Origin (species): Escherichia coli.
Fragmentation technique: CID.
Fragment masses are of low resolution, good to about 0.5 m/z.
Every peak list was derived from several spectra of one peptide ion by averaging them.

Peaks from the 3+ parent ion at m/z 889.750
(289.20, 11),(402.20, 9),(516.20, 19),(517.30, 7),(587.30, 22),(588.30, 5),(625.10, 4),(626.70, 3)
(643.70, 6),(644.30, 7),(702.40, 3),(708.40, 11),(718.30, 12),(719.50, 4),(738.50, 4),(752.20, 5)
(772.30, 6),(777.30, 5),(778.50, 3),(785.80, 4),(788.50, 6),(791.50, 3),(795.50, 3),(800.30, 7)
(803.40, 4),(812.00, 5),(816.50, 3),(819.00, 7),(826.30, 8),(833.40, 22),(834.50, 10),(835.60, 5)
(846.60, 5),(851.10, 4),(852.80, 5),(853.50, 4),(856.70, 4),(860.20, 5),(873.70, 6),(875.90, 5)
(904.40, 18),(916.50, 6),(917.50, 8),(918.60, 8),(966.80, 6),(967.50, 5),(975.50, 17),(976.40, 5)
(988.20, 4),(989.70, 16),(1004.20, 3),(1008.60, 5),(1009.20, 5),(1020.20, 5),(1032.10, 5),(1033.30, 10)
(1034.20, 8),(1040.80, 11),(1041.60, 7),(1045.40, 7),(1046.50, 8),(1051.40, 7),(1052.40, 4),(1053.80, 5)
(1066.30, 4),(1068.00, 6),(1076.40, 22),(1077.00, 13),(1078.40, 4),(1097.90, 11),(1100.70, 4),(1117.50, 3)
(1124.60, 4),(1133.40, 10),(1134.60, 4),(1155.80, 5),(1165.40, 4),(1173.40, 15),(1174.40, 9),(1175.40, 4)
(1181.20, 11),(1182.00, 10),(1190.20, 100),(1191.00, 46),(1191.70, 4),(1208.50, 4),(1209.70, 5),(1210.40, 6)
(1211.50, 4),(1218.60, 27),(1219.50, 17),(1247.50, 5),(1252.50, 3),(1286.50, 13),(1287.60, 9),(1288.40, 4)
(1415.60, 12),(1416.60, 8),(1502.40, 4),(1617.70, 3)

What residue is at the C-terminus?
Arginine, symbol R.

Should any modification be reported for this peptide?
No modifications to list.

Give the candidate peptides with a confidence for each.
1) LPLGDEYQEQLESNFADMANIGGR	0.99

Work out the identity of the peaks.
y3 289.20
y4 402.20
y5 516.20
y5+i 517.30
y6 587.30
y6+i 588.30
y12^2 626.70
b12^2 708.40
y7 718.30
y15^2 812.00
y8 833.40
y8+i 834.50
y9 904.40
b8 916.50
b17^2 975.50
b18^2 1040.80
b9 1045.40
y10 1051.40
y10+i 1052.40
b19^2 1076.40
b20^2 1133.40
y11 1165.40
b10 1173.40
b10+i 1174.40
b21-H2O^2 1181.20
b21^2 1190.20
b22^2 1218.60
y12 1252.50
b11 1286.50
b11+i 1287.60
b12 1415.60
b12+i 1416.60

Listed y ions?
y3, y4, y5, y6, y7, y8, y9, y10, y11, y12 and y15.

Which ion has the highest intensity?
The peak at m/z 1190.20 is assigned to b21^2, which represents the first 21 residues (LPLGDEYQEQLESNFADMANI), charge 2+.